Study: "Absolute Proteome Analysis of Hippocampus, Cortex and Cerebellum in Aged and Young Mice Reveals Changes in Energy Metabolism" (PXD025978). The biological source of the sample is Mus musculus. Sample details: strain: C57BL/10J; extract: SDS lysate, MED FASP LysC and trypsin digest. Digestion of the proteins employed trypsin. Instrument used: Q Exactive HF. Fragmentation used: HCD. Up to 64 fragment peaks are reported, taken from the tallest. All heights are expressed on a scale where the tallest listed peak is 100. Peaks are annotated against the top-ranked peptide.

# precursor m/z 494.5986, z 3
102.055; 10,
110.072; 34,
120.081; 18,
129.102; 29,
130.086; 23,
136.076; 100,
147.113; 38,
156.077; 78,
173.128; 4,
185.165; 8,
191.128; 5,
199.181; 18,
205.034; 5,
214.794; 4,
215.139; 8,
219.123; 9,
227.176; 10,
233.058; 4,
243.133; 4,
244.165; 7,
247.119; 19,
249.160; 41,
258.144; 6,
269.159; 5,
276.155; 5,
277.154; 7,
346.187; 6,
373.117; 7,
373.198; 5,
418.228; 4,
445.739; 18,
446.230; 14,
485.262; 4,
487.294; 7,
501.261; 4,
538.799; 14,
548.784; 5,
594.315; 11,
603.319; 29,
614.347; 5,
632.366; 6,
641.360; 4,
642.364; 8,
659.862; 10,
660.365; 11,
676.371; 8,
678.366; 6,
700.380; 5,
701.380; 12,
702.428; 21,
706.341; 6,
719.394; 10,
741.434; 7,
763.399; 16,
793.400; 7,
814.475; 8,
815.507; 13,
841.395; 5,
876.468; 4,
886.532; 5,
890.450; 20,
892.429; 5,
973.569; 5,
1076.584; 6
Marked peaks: y1+ +K 147.113 | y6+ 702.428 | y7+ +L 815.507 | y8+ +A 886.532 | y9+ +S 973.569 | y9++ 487.294 | y10+ +C 1076.584 | y10++ 538.799 | y11++ +E 603.319 | y12++ +L 659.862 | b2+ +YL 277.154 | y1-H2O+ 129.102 | y1-NH3+ 130.086 | y11-H2O++ 594.315 | a2+ 249.160 | imm E 102.055 | imm Y 136.076 | y12++ isotope 660.365
Best match: YLECSALTQRGLK, 0.99
Elemental formula: C64H108N18O20S
Intensity explained: 45%
Bonds covered: 8 of 12
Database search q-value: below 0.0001
Neutral mass: 1480.774 Da
Residues the ladder does not order: T8-L12